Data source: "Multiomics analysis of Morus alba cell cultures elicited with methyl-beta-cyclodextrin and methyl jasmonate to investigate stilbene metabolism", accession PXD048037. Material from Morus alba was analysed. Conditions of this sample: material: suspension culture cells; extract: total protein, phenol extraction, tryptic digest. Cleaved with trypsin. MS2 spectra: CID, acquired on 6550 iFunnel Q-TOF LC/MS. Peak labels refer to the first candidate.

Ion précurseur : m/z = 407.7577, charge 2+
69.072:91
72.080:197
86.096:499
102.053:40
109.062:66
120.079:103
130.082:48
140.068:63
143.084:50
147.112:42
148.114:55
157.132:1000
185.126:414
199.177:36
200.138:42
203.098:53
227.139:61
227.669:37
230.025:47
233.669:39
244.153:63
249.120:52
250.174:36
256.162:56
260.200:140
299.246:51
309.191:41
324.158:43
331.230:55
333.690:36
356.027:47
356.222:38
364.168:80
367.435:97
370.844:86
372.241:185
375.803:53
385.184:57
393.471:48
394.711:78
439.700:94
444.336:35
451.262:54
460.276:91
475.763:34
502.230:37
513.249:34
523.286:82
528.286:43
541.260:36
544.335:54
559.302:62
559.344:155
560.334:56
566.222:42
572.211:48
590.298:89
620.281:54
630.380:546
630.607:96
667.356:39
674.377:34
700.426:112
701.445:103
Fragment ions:
157.132: a2
630.380: y6
86.096: imm L/I
185.126: b2
372.241: y7^2
559.344: y5
260.200: y2
256.162: b3
331.230: y3
147.112: y1
Possible sequences:
#1 ALADLALK, secure
Modifications: none
Elemental formula: C37H67N9O11
Calculated monoisotopic mass: 813.4960 Da
Mass error: +5.9 ppm
Cleavages seen: 6 of 7
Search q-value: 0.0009
Observed mass: 813.501 Da
Order not fixed by the main ion series: D4-L5